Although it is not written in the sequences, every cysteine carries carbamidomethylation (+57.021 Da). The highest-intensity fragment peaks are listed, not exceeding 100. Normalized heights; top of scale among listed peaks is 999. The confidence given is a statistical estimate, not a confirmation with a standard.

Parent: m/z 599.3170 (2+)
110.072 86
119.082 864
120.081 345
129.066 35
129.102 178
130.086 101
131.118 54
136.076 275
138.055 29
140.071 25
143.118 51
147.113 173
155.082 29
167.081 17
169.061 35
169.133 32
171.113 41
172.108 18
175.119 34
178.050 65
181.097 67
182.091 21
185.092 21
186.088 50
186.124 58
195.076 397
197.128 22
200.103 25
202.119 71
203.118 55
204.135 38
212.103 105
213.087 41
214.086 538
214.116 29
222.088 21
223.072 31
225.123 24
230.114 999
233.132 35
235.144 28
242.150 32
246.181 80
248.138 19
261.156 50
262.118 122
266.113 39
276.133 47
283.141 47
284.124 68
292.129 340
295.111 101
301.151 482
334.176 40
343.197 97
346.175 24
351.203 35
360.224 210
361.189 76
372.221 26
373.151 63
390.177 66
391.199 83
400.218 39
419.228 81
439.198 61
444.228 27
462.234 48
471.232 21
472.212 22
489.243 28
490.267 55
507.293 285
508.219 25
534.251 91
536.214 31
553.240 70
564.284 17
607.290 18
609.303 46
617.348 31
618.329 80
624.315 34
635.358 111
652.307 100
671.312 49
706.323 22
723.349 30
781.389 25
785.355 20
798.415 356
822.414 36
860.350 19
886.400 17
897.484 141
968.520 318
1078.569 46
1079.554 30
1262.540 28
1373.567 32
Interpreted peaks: 147.11 [y_1 +K]; 246.18 [y_2 +V]; 360.22 [y_3 +N]; 507.29 [y_4 +F]; 798.42 [y_6 +YQ]; 897.48 [y_7 +V]; 968.52 [y_8 +A]; 230.11 [b_2 +TQ]; 301.15 [b_3 +A]; 400.22 [b_4 +V]; 129.10 [y_1-H2O]; 130.09 [y_1-NH3]; 343.20 [y_3-NH3]; 490.27 [y_4-NH3]; 618.33 [y_5-NH3]; 781.39 [y_6-NH3]; 391.20 [y_6-NH3^2+]; 1079.55 [y_9-NH3]; 212.10 [b_2-H2O]; 213.09 [b_2-NH3]; 283.14 [b_3-H2O]; 284.12 [b_3-NH3]; 202.12 [a_2]; 143.12 [int. AV-CO]; 171.11 [int. AV]; 172.11 [int. QA-CO]; 200.10 [int. QA]; 248.14 [int. QF-CO]; 262.12 [int. FN]; 276.13 [int. QF]; 292.13 [int. YQ]; 334.18 [int. AVY]; 361.19 [int. FNV]; 390.18 [int. QFN]; 439.20 [int. YQF]; 462.23 [int. QAVY]; 489.24 [int. QFNV]; 553.24 [int. YQFN]; 120.08 [immonium F]; 136.08 [immonium Y]
Hits: {"TQAVYQFNVK": 0.99}
Modified residues: none
Elemental formula: C55H84N14O16
Theoretical neutral mass: 1196.6190 Da
Explained intensity: 59%
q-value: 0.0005
Stretches of unproven order: T1-Q2, Y5-Q6

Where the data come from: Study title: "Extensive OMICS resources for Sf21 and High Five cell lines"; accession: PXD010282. Species listed for the study: Spodoptera frugiperda and Trichoplusia ni. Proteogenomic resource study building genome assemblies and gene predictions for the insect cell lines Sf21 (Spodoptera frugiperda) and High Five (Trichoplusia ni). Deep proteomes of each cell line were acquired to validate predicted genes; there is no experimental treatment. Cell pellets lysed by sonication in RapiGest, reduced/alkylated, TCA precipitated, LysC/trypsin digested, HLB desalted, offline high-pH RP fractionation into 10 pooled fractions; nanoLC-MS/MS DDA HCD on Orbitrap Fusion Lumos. Recorded for this sample: strain: Sf21; material: cells; extract: tryptic peptides, high pH reversed-phase prefractionated; method: MaxQuant Andromeda peak list, HCD FTMS. Digest: trypsin. Where isotope peaks gave a fragment's charge, it was converted to its singly charged m/z.